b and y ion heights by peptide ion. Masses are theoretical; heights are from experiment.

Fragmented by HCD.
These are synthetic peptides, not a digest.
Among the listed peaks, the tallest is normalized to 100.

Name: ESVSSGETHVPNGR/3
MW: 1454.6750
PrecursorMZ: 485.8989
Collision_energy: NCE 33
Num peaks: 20
175.119 7 y1
217.082 10 b2
232.140 2 y2
340.185 10 y6++
346.183 2 y3
390.709 9 y7++
443.236 100 y4
455.230 2 y8++
483.741 19 y9++
527.257 22 y10++
542.305 30 y5
570.773 44 y11++
620.307 3 y12++
663.823 2 y13++
679.363 18 y6
780.411 13 y7
909.454 2 y8
966.475 3 y9
1053.507 1 y10
1140.539 2 y11

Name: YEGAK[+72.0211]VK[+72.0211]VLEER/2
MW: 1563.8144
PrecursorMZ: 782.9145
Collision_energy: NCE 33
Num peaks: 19
175.119 18 y1
293.113 26 b2
304.162 25 y2
350.135 35 b3
421.172 6 b4
433.204 20 y3
472.774 2 y7++
546.288 29 y4
572.832 8 y8++
621.288 6 b5
645.357 39 y5
720.356 3 b6
845.473 100 y6
920.472 2 b7
944.541 95 y7
1144.657 54 y8
1215.694 12 y9
1272.716 78 y10
1401.758 8 y11

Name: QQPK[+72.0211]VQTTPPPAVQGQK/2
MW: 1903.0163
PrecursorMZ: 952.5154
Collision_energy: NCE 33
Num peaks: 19
147.113 2 y1
257.124 7 b2
332.193 5 y3
354.177 4 b3
460.251 7 y4
461.261 3 y9++
554.293 2 b4
559.320 6 y5
626.338 3 y12++
653.362 2 b5
727.410 12 y7
824.457 26 y15++
824.462 26 y8
921.515 100 y9
1022.563 12 y10
1123.611 9 y11
1251.669 10 y12
1350.738 7 y13
1647.906 4 y15

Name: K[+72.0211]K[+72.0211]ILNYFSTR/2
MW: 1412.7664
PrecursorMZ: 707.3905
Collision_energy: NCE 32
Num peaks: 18
175.119 42 y1
276.167 2 y2
363.199 20 y3
371.229 85 b5++
401.239 100 b2
507.274 2 y8++
510.267 20 y4
514.324 29 b3
526.295 1 b7++
607.332 10 y9++
627.408 7 b4
673.330 14 y5
741.451 6 b5
787.373 36 y6
900.457 54 y7
904.514 1 b6
1013.541 60 y8
1213.658 26 y9

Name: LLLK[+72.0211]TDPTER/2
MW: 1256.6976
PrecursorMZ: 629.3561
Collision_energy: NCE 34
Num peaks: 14
175.119 17 y1
227.175 37 b2
304.162 2 y2
340.259 3 b3
405.209 1 y3
459.730 6 y7++
502.262 100 y4
516.272 7 y8++
540.376 1 b4
617.289 12 y5
718.337 60 y6
918.453 46 y7
1031.537 48 y8
1144.621 5 y9